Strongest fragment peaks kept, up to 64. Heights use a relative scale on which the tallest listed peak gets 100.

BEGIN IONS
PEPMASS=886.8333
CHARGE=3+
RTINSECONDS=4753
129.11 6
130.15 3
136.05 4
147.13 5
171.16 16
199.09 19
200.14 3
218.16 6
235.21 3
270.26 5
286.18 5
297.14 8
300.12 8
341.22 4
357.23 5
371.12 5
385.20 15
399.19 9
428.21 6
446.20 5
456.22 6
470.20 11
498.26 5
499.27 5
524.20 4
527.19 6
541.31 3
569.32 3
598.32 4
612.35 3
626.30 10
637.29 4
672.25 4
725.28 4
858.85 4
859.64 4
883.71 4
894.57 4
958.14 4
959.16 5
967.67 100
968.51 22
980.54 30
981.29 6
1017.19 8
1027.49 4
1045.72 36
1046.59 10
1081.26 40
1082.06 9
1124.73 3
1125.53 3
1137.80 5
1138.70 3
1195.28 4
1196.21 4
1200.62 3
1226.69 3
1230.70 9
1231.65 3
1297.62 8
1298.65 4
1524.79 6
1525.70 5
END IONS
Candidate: VVADIAGVPAQINIAEVRK(ac)PELDAK (fairly high)
Elemental formula: C118H200N32O37; Monoisotopic mass: 2657.4752 Da; Error: +1.1 ppm; Matched intensity: 65%; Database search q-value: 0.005; Order taken from the database: P9-A10, Q11-I12, N13-I14, E16-E21, L22-D23
Peak assignments: 147.13 y1, 218.16 y2, 446.20 y4, 1226.69 y10, 1297.62 y11, 1524.79 y13, 883.71 y15++, 967.67 y17++, 1017.19 y18++, 1045.72 y19++, 1081.26 y20++, 1137.80 y21++, 1195.28 y22++, 1230.70 y23++, 199.09 b2, 270.26 b3, 385.20 b4, 498.26 b5, 569.32 b6, 626.30 b7, 725.28 b8, 129.11 y1-H2O, 428.21 y4-H2O, 980.54 y8-H2O, 171.16 a2, 598.32 a7, 1298.65 y11 isotope, 1525.70 y13 isotope

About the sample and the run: Proteolysis was carried out with trypsin. Fragment spectra were generated by HCD and measured on Orbitrap Fusion. Expect fragment mass errors of up to 0.5 m/z.